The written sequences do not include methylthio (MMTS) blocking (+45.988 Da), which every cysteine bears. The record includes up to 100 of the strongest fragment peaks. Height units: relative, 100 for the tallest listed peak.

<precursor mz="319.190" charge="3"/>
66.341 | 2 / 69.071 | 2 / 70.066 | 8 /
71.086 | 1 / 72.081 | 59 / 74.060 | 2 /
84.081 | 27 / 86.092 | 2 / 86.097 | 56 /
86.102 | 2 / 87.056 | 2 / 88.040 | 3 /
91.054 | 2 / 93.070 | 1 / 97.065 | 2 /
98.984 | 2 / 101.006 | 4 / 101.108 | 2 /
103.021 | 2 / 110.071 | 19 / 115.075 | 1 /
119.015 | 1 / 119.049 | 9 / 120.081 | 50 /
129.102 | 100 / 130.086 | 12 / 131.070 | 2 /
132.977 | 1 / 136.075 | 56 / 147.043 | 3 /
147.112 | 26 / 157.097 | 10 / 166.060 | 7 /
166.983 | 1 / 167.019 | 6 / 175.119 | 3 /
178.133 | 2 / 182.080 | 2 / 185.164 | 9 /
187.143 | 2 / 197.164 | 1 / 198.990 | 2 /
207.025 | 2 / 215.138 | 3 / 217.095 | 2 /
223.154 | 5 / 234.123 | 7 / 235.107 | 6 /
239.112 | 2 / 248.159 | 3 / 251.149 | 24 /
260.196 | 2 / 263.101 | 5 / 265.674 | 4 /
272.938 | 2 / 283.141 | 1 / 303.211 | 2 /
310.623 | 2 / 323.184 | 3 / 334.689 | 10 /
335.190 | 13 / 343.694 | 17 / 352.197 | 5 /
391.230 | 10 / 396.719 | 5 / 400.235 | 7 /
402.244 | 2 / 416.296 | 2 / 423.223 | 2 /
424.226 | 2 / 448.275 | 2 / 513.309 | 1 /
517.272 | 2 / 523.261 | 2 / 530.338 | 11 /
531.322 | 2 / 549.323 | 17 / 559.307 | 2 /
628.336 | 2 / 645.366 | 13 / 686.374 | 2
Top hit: GVLHTLSTK
Probability correct: 99%
PTMs: none
Chemical formula: C42H74N12O13
Explained intensity: 61%
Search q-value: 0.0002
Protein's organism: Saccharomyces cerevisiae
Neutral mass: 954.548 Da
Order taken from the database: G1-V2
Fragment ions:
72.081  imm(V)
74.060  y_1(2+)
84.081  imm(K-NH3)
86.097  imm(L/I)
101.108  imm(K)
110.071  imm(H)
129.102  a_2
130.086  y_1-NH3
147.112  y_1
157.097  b_2
187.143  internal TL-CO
215.138  internal TL
223.154  internal LH-CO
239.112  internal HT
248.159  y_2
251.149  internal LH
334.689  y_6-H2O(2+)
335.190  y_3
343.694  y_6(2+)
352.197  internal LHT
391.230  y_7-H2O(2+)
400.235  y_7(2+)
448.275  y_4
549.323  y_5
686.374  y_6

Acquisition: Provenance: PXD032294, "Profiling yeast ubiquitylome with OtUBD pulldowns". Sample origin: Saccharomyces cerevisiae. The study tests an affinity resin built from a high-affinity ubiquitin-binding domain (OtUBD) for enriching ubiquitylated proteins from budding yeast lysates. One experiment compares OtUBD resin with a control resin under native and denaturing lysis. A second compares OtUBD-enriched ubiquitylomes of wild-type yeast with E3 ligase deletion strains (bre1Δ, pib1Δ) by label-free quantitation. Recorded for this sample: material: whole cell lysate, affinity pulldown eluate; medium: YPD; time: mid-exponential phase. Protease for the digest: trypsin. Which instrument? Q Exactive.